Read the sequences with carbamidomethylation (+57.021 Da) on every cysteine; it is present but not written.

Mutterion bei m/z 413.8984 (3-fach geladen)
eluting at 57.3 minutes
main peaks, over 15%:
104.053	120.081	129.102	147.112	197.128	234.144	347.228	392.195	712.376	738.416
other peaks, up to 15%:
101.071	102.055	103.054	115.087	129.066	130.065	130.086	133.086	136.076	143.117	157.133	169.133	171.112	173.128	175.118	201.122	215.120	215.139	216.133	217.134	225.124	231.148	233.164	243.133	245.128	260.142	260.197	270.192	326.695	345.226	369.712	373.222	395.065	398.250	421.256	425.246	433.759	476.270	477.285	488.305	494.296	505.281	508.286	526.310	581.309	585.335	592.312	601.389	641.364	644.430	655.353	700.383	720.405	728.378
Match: EIMKPFFISK 0.99
Theoretical neutral mass: 1238.6733 Da; Precursor mass error: +0.0 ppm; Share of listed intensity explained: 70%; Backbone bonds with an ion: 8 of 9; Species: Homo sapiens; Neutral mass: 1238.673 Da; Order not fixed by the main ion series: E1-I2
Annotated peaks: 102.06: a1 | 104.05: Imm-M | 120.08: Imm-F | 129.10: y1-18 | 130.09: y1-17 | 147.11: y1 | 173.13: int IS-28 | 201.12: int IS | 215.14: a2 | 216.13: y2-18 | 217.13: int PF-28 | 225.12: b2-18 | 234.14: y2 | 243.13: b2 | 245.13: int PF | 260.14: int MK | 347.23: y3 | 369.71: y6(2+) | 373.22: int KPF | 392.20: int PFF | 425.25: y7-17(2+) | 433.76: y7(2+) | 494.30: y4 | 505.28: int PFFI | 581.31: b5-18 | 592.31: int PFFIS | 641.36: y5 | 720.41: y6-18 | 728.38: b6-18 | 738.42: y6

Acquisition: The sample material stems from Homo sapiens. Recorded for this sample: material: ejaculated spermatozoa. Protein digestion was performed with trypsin. Peptides were fragmented with HCD.